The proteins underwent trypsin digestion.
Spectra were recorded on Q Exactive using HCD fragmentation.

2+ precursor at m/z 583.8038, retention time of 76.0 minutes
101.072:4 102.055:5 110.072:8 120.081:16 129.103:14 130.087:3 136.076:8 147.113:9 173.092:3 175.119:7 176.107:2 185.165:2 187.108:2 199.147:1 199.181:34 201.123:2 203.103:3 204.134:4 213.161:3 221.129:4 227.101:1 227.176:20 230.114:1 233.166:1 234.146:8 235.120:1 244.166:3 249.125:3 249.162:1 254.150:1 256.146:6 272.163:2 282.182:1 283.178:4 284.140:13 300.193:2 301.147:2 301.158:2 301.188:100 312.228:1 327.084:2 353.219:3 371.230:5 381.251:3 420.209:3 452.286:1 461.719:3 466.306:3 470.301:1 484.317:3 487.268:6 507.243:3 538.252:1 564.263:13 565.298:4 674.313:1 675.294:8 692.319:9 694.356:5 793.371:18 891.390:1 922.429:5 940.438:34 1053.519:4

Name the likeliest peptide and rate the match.
LLFTQGSGESK [very high]

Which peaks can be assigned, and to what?
147.113 (y(1)) | 234.146 (y(2)) | 420.209 (y(4)) | 507.243 (y(5)) | 564.263 (y(6)) | 692.319 (y(7)) | 793.371 (y(8)) | 940.438 (y(9)) | 1053.519 (y(10)) | 227.176 (b(2)) | 129.103 (y(1)-H2O) | 130.087 (y(1)-NH3) | 674.313 (y(7)-H2O) | 675.294 (y(7)-NH3) | 922.429 (y(9)-H2O) | 461.719 (y(9)-H2O 2+) | 199.181 (a(2)) | 221.129 (int(FT-CO)) | 230.114 (int(TQ)) | 249.125 (int(FT)) | 101.072 (immonium Q) | 102.055 (immonium E) | 120.081 (immonium F)

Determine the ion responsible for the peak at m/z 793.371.
m/z 793.371 represents y(8), namely the last 8 residues (TQGSGESK), charge 1+.

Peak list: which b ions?
b2.

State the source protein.
Histocompatibility (Minor) 13 (HM13, A0A0B8RVT9, Sus scrofa), residues 140 to 150; number of other genes with the same peptide: 2.